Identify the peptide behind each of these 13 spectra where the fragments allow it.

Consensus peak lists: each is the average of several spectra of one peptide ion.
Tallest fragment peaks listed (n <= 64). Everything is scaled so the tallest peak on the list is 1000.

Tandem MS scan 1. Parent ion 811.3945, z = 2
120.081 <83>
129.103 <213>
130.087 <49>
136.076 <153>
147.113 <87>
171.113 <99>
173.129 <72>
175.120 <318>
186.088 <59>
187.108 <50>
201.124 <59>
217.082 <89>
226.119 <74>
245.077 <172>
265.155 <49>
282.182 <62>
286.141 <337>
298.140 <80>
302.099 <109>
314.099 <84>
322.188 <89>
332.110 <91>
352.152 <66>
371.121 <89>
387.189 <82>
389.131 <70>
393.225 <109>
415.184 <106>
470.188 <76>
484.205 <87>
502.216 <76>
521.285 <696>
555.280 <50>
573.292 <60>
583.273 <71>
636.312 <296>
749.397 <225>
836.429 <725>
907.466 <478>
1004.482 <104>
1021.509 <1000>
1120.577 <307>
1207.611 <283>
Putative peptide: LGDESVNASIDGAAFR [secure]
Modifications: none
Ions assigned: 1021.509 -> y_10+; 836.429 -> y_8+; 521.285 -> y_5+; 907.466 -> y_9+; 286.141 -> b_3+; 175.120 -> y_1+; 1120.577 -> y_11+; 636.312 -> y_6+; 1207.611 -> y_12+; 749.397 -> y_7+; 245.077 -> int(DE); 393.225 -> y_3+; 302.099 -> int(GDE); 415.184 -> b_4+; 1004.482 -> y_10-NH3+; 171.113 -> b_2+; 332.110 -> int(DES); 217.082 -> int(ES); 322.188 -> y_2+; 484.205 -> b_5-H2O+; 314.099 -> int(DES-H2O); 120.081 -> F immonium; 387.189 -> a_4+; 502.216 -> b_5+; 173.129 -> int(SI-CO); 583.273 -> b_6-H2O+; 389.131 -> int(GDES); 201.124 -> int(SI); 186.088 -> int(NA); 187.108 -> int(SV)

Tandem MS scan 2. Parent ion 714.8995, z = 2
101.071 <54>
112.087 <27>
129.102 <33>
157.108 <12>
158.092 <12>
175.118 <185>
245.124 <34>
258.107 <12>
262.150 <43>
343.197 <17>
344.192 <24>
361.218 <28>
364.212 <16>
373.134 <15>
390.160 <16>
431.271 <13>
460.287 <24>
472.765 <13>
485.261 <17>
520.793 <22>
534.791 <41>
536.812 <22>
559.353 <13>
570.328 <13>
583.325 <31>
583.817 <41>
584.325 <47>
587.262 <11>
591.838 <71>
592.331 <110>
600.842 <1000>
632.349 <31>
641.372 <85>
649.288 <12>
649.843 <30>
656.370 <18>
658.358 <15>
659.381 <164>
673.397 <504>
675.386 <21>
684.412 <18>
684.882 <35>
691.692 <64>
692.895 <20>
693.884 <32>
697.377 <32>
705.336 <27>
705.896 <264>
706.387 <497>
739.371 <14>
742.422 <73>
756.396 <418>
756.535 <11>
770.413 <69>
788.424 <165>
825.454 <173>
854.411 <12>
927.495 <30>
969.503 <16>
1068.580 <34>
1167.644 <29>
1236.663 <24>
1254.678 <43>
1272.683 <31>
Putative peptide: LDQKRN(+0.98)NVVVSR [secure]
Modifications: deamidation on N6
Protein match: Small ribosomal subunit protein bS1 (rpsA, P0AG67)
Species: Escherichia coli
Ions assigned: 600.842 -> y_10++; 673.397 -> y_6+; 706.387 -> parent-NH3++; 756.396 -> b_6+; 705.896 -> parent-H2O++; 175.118 -> y_1+; 788.424 -> y_7+; 592.331 -> y_10-NH3++; 641.372 -> b_5+; 591.838 -> y_10-H2O++; 770.413 -> y_7-H2O+; 101.071 -> Q immonium; 584.325 -> b_10++; 262.150 -> y_2+; 1254.678 -> b_11+; 534.791 -> b_9++; 1068.580 -> b_9+; 245.124 -> y_2-NH3+; 649.843 -> y_11-NH3++; 927.495 -> y_8-NH3+; 1167.644 -> b_10+; 361.218 -> y_3+; 112.087 -> R-NH3 immonium; 1236.663 -> b_11-H2O+; 460.287 -> y_4+; 344.192 -> y_3-NH3+; 536.812 -> y_9++; 656.370 -> y_6-NH3+; 969.503 -> b_8+; 658.358 -> y_11++; 739.371 -> b_6-NH3+; 472.765 -> y_8++; 559.353 -> y_5+; 158.092 -> y_1-NH3+; 157.108 -> y_1-H2O+

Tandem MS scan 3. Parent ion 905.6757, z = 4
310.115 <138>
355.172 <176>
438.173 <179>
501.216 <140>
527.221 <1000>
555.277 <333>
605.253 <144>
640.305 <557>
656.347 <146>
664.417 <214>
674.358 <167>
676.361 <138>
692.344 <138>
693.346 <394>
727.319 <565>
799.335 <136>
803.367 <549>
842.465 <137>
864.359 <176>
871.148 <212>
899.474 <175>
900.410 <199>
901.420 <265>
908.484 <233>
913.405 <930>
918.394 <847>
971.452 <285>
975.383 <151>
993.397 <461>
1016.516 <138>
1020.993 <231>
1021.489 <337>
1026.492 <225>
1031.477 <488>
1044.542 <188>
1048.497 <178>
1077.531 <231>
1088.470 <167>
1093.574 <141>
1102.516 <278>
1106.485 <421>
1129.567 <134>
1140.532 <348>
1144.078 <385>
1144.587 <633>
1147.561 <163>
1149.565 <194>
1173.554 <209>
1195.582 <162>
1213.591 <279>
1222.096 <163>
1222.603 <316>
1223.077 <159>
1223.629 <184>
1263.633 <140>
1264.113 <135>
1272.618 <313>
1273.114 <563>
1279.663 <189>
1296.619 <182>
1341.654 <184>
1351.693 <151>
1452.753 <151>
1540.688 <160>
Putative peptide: LEEEFDTEIPDEEAEKITTVQAAIDYIN(+0.98)GHQA [probable]
Modifications: deamidation on N28
Protein match: Acyl carrier protein (acpP, P0A6A8)
Species: Escherichia coli
Ions assigned: 527.221 -> y_5+; 918.394 -> y_8+; 640.305 -> y_6+; 803.367 -> y_7+; 1031.477 -> y_9+; 993.397 -> b_8+; 1106.485 -> b_9+; 1102.516 -> y_10+; 901.420 -> parent-NH3++++; 1173.554 -> y_11+; 438.173 -> int(N(+0.98)GHQ); 864.359 -> b_7+; 355.172 -> y_3+; 1088.470 -> b_9-H2O+; 975.383 -> b_8-H2O+; 501.216 -> b_4+; 310.115 -> int(N(+0.98)GH)

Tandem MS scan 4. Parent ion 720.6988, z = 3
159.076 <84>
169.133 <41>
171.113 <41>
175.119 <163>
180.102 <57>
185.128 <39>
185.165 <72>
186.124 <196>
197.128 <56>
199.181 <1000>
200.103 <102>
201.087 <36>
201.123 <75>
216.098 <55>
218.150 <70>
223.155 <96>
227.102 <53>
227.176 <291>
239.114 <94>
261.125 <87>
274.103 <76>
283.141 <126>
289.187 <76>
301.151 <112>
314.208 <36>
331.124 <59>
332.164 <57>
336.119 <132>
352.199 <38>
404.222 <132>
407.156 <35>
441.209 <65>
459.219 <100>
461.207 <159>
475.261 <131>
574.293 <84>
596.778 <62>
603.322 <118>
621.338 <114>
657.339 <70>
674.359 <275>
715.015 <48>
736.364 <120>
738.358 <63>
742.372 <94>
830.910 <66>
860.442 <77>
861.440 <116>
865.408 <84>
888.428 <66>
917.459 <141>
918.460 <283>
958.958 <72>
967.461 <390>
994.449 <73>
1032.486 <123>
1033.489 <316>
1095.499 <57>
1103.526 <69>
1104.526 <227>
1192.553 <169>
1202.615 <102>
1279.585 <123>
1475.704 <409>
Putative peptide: LISADGKPVSPTEENFAN(+0.98)AAK [favoured] or LISADGKPVSPTEEN(+0.98)FANAAK [outside chance]
The fragments leave the site open.
Protein match: Phosphate-binding protein PstS (pstS, P0AG82)
Species: Escherichia coli
Ions assigned (first sequence): 199.181 -> a_2+; 1475.704 -> y_14+; 967.461 -> y_19++; 227.176 -> b_2+; 186.124 -> int(GK); 1192.553 -> y_11+; 1279.585 -> y_12+; 736.364 -> y_7+; 301.151 -> int(DGK); 865.408 -> y_8+; 159.076 -> int(SA); 289.187 -> y_3+; 274.103 -> int(SAD); 201.123 -> y_2-NH3+; 994.449 -> y_9+; 958.958 -> y_19-NH3++; 218.150 -> y_2+; 888.428 -> y_17++; 830.910 -> y_16++; 738.358 -> y_14++; 596.778 -> y_11++; 331.124 -> int(SADG); 1095.499 -> y_10+; 197.128 -> int(PV); 169.133 -> int(PV-CO); 314.208 -> b_3+

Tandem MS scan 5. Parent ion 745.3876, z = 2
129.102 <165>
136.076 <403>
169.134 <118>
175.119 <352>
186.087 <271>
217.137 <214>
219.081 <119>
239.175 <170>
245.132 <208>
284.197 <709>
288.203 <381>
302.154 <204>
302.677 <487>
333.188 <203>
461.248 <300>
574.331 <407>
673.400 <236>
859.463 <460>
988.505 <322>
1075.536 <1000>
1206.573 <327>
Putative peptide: LGLMSEDAVIQSAR [secure]
Modifications: none
Ions assigned: 1075.536 -> y_10+; 284.197 -> b_3+; 859.463 -> y_8+; 574.331 -> y_5+; 175.119 -> y_1+; 1206.573 -> y_11+; 988.505 -> y_9+; 461.248 -> y_4+; 673.400 -> y_6+; 217.137 -> int(LM-CO); 245.132 -> int(LM); 302.154 -> int(GLM); 333.188 -> y_3+; 219.081 -> int(MS)

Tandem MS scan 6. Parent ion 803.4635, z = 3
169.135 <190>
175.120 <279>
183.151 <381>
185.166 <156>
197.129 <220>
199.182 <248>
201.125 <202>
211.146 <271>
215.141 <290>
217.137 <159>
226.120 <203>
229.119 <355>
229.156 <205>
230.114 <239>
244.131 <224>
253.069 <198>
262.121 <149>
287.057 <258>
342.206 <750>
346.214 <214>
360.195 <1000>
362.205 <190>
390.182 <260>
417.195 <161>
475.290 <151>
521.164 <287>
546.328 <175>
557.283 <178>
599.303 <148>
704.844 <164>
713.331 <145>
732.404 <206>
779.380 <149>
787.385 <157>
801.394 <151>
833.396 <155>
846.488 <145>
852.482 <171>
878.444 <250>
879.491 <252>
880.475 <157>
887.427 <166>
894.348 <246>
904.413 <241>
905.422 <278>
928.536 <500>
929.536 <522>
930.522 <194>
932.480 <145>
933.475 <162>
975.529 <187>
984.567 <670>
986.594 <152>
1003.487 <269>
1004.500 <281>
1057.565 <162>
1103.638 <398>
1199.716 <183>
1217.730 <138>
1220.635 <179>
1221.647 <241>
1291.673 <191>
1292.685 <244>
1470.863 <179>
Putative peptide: LDIVPISAETGLNVDTIAAIVRK [probable]
Modifications: none
Protein match: GTPase Era (era, P06616)
Species: Escherichia coli
Ions assigned: 342.206 -> b_3+; 984.567 -> y_19++; 229.119 -> b_2+; 879.491 -> y_17++; 201.125 -> a_2+; 1199.716 -> y_11+; 1470.863 -> y_14+; 986.594 -> y_9+

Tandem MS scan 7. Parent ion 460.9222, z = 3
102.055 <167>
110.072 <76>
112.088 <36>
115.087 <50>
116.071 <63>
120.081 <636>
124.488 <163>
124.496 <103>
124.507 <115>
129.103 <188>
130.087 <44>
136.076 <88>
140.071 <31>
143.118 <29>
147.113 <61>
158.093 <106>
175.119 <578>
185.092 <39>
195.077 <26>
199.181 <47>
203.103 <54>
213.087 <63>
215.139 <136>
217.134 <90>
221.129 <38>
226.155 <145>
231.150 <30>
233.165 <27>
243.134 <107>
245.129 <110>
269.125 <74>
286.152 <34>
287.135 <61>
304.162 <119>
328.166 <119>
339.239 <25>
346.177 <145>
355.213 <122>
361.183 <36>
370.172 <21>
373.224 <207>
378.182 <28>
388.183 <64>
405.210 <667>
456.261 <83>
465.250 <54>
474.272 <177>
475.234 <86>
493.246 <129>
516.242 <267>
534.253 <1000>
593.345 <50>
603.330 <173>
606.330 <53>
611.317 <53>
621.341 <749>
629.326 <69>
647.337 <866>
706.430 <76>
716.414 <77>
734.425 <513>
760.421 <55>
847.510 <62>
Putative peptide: KPFTFILETER [secure]
Modifications: none
Protein match: TraK lipoprotein (traK, P41066)
Species: Escherichia coli
Ions assigned: 534.253 -> y_4+; 647.337 -> y_5+; 621.341 -> b_5+; 405.210 -> y_3+; 120.081 -> F immonium; 175.119 -> y_1+; 734.425 -> b_6+; 516.242 -> y_4-H2O+; 373.224 -> b_3+; 474.272 -> b_4+; 603.330 -> b_5-H2O+; 102.055 -> E immonium; 346.177 -> int(PFT); 226.155 -> b_2+; 215.139 -> int(LE-CO); 493.246 -> int(PFTF); 355.213 -> b_3-H2O+; 304.162 -> y_2+; 328.166 -> int(PFT-H2O); 245.129 -> int(PF); 243.134 -> int(LE); 158.093 -> y_1-NH3+; 217.134 -> int(PF-CO); 456.261 -> b_4-H2O+; 716.414 -> b_6-H2O+; 706.430 -> a_6+; 629.326 -> y_5-H2O+; 388.183 -> y_3-NH3+; 847.510 -> b_7+; 287.135 -> y_2-NH3+; 760.421 -> y_6+; 606.330 -> int(PFTFI); 593.345 -> a_5+; 112.088 -> R-NH3 immonium; 286.152 -> y_2-H2O+

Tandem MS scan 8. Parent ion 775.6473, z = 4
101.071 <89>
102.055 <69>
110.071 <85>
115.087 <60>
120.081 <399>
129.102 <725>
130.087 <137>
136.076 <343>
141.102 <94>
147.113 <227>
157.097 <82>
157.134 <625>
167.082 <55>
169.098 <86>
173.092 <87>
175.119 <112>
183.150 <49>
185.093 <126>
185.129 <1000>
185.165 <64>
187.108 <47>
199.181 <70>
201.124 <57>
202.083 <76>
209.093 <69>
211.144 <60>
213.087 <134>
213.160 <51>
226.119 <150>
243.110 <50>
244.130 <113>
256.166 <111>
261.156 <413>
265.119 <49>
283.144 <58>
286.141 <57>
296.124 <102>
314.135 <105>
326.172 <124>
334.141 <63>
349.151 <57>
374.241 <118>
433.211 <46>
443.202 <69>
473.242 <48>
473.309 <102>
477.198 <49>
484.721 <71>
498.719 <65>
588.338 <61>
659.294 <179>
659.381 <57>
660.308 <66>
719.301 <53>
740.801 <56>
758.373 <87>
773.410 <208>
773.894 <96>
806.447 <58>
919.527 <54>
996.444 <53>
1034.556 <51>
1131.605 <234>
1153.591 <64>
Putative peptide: LAVPSEYNQVEYFSNVKPDLFADVINK [probable]
Modifications: none
Ions assigned: 185.129 -> b_2+; 129.102 -> y_1-H2O+; 157.134 -> a_2+; 261.156 -> y_2+; 120.081 -> F immonium; 136.076 -> Y immonium; 1131.605 -> y_10+; 147.113 -> y_1+; 130.087 -> y_1-NH3+; 213.087 -> int(PD); 185.093 -> int(PS); 326.172 -> int(PDL); 374.241 -> y_3+; 244.130 -> y_2-NH3+; 314.135 -> int(PSE); 473.309 -> y_4+; 296.124 -> int(PSE-H2O); 101.071 -> Q immonium; 157.097 -> int(PS-CO); 202.083 -> int(SN); 102.055 -> E immonium; 185.165 -> int(VI-CO); 334.141 -> int(FAD); 588.338 -> y_5+; 806.447 -> y_7+; 349.151 -> int(FSN); 286.141 -> int(ADV); 167.082 -> int(PS-H2O); 919.527 -> y_8+; 719.301 -> int(PSEYNQ); 1034.556 -> y_9+; 213.160 -> int(VI); 243.110 -> int(NQ); 477.198 -> int(PSEY); 473.242 -> int(PDLF); 433.211 -> int(FADV)

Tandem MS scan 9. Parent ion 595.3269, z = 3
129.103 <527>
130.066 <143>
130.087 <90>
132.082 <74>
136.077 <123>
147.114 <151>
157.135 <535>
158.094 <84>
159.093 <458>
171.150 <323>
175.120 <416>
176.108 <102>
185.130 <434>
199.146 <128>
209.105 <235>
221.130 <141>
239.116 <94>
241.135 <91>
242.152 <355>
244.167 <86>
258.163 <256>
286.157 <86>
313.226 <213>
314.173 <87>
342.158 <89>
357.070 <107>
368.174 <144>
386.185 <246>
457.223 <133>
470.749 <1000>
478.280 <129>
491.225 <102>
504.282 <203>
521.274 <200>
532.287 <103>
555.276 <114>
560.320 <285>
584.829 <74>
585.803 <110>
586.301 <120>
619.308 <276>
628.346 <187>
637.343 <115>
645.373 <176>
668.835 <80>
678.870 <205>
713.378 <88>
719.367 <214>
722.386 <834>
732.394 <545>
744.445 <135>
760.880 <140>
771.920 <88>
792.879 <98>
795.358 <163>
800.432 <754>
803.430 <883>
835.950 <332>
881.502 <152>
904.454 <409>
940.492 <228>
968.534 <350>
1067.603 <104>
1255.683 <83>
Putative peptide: LAGVSTSTVSHVINKDR [secure]
Modifications: none
Protein match: Ribose operon repressor (rbsR, P0ACQ0)
Species: Escherichia coli
Ions assigned: 722.386 -> y_13++; 800.432 -> y_15++; 157.135 -> a_2+; 185.130 -> b_2+; 175.120 -> y_1+; 242.152 -> b_3+; 968.534 -> y_8+; 835.950 -> y_16++; 678.870 -> y_12++; 628.346 -> y_11++; 645.373 -> y_5+; 881.502 -> y_7+; 744.445 -> y_6+; 1067.603 -> y_9+; 532.287 -> y_4+; 771.920 -> y_14++; 713.378 -> y_13-H2O++; 158.094 -> y_1-NH3+; 1255.683 -> y_11+; 584.829 -> y_10++

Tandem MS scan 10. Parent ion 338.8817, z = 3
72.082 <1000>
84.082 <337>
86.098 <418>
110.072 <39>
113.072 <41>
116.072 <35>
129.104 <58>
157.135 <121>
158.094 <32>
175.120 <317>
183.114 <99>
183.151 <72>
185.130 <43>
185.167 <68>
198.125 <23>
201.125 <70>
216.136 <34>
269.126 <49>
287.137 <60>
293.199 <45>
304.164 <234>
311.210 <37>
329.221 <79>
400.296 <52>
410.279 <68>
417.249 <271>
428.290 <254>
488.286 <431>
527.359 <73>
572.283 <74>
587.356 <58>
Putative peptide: KSIVVAIER [secure]
Modifications: none
Protein match: Small ribosomal subunit protein uS17 (rpsQ, P0AG63)
Species: Escherichia coli
Ions assigned: 72.082 -> V immonium; 488.286 -> y_4+; 86.098 -> L/I immonium; 84.082 -> K-NH3 immonium; 175.120 -> y_1+; 417.249 -> y_3+; 428.290 -> b_4+; 304.164 -> y_2+; 157.135 -> int(AI-CO); 183.114 -> int(SI-H2O); 329.221 -> b_3+; 527.359 -> b_5+; 201.125 -> int(SI); 410.279 -> b_4-H2O+; 287.137 -> y_2-NH3+; 587.356 -> y_5+; 400.296 -> a_4+; 185.130 -> int(AI); 311.210 -> b_3-H2O+; 216.136 -> b_2+; 158.094 -> y_1-NH3+; 198.125 -> b_2-H2O+

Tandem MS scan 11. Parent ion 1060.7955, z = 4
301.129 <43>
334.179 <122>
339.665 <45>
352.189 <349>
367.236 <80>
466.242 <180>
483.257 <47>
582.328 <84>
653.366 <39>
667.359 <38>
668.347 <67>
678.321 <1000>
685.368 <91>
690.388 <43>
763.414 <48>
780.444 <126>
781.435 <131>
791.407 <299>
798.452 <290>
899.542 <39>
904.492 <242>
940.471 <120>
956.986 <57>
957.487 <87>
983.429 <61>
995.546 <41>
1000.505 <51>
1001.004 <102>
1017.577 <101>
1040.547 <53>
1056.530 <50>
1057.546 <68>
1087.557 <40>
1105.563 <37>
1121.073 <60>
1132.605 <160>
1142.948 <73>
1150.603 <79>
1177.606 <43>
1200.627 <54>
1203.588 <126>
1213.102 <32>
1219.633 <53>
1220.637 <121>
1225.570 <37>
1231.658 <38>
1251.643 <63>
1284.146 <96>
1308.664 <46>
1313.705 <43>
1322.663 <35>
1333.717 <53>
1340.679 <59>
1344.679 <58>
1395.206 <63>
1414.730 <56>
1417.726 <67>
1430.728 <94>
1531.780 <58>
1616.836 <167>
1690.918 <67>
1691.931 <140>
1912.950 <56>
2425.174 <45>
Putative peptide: LATVWNIPVATN(+0.98)VATADFIIQSPHFN(+0.98)DAVDILIPDYQR [favoured] or LATVWNIPVATN(+0.98)VATADFIIQ(+0.98)SPHFNDAVDILIPDYQR [outside chance]
The fragments leave the site open.
Protein match: Methylglyoxal synthase (mgsA, P0A731)
Species: Escherichia coli
Ions assigned (first sequence): 678.321 -> y_5+; 791.407 -> y_6+; 798.452 -> b_7+; 904.492 -> y_7+; 466.242 -> y_3+; 1132.605 -> y_9+; 781.435 -> b_7-NH3+; 780.444 -> b_7-H2O+; 1001.004 -> y_17++; 1017.577 -> y_8+; 1430.728 -> y_25++; 685.368 -> b_6+; 957.487 -> y_16++; 367.236 -> b_4-H2O+; 1417.726 -> y_12+; 668.347 -> b_6-NH3+; 1251.643 -> y_21++; 1395.206 -> y_24++; 1344.679 -> y_23++; 1056.530 -> parent-NH3++++; 339.665 -> y_5++; 301.129 -> int(WN); 667.359 -> b_6-H2O+; 1231.658 -> y_10+

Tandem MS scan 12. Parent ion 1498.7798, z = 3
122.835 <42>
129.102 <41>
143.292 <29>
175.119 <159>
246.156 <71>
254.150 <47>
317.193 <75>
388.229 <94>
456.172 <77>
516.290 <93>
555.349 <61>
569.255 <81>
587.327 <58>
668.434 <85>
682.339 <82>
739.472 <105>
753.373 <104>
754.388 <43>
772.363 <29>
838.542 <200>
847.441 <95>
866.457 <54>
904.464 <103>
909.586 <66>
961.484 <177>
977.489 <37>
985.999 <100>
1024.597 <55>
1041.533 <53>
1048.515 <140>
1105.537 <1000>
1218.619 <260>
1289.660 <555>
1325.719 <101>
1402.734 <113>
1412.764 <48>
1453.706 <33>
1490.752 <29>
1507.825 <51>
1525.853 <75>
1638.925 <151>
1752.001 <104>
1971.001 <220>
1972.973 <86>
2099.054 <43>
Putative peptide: KLEALLAVADETASLIITGN(+0.98)GDVVQPEN(+0.98)DLIAIGSGGPYAQAAAR [favoured] or KLEALLAVADETASLIITGN(+0.98)GDVVQ(+0.98)PENDLIAIGSGGPYAQAAAR [outside chance]
The fragments leave the site open.
Protein match: ATP-dependent protease subunit HslV (hslV, P0A7B8)
Species: Escherichia coli
Ions assigned (first sequence): 1105.537 -> y_12+; 1289.660 -> y_14+; 1218.619 -> y_13+; 838.542 -> b_8+; 961.484 -> y_10+; 175.119 -> y_1+; 1638.925 -> b_16+; 1048.515 -> y_11+; 1402.734 -> y_15+; 739.472 -> b_7+; 1752.001 -> b_17+; 904.464 -> y_9+; 1325.719 -> b_13+; 847.441 -> y_8+; 388.229 -> y_4+; 516.290 -> y_5+; 668.434 -> b_6+; 317.193 -> y_3+; 1525.853 -> b_15+; 246.156 -> y_2+; 909.586 -> b_9+; 555.349 -> b_5+; 587.327 -> y_6+; 1024.597 -> b_10+; 1507.825 -> b_15-H2O+; 1412.764 -> b_14+; 977.489 -> y_20-H2O++

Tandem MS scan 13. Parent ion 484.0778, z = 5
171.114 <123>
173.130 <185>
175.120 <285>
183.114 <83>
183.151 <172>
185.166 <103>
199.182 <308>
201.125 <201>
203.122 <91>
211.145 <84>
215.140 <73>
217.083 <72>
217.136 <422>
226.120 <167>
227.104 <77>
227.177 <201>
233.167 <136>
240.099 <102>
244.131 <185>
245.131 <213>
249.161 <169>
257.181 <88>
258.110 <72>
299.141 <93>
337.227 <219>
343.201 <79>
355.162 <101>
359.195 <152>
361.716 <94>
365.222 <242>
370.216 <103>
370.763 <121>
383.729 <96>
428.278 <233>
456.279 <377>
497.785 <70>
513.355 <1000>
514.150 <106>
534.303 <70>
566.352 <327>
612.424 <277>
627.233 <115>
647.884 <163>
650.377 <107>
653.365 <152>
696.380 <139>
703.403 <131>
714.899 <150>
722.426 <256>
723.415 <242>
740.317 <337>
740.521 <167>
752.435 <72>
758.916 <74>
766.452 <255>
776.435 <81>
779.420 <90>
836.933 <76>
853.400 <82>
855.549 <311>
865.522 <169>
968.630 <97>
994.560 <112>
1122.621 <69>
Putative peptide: LGIKPEQVEQYYIDKVPLKR [secure]
Modifications: none
Ions assigned: 513.355 -> y_4+; 456.279 -> int(IDKV); 566.352 -> y_9++; 855.549 -> y_7+; 175.120 -> y_1+; 612.424 -> y_5+; 766.452 -> b_7+; 428.278 -> y_7++; 865.522 -> b_8+; 740.521 -> y_6+; 647.884 -> y_10++; 703.403 -> y_11-NH3++; 171.114 -> b_2+; 370.763 -> y_6++; 994.560 -> b_9+; 355.162 -> int(PEQ); 968.630 -> y_8+; 383.729 -> b_7++; 257.181 -> y_4++; 776.435 -> y_12++; 343.201 -> int(DKV); 497.785 -> b_9++; 1122.621 -> b_10+

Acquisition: Sample origin: Escherichia coli. Fragmentation method: HCD.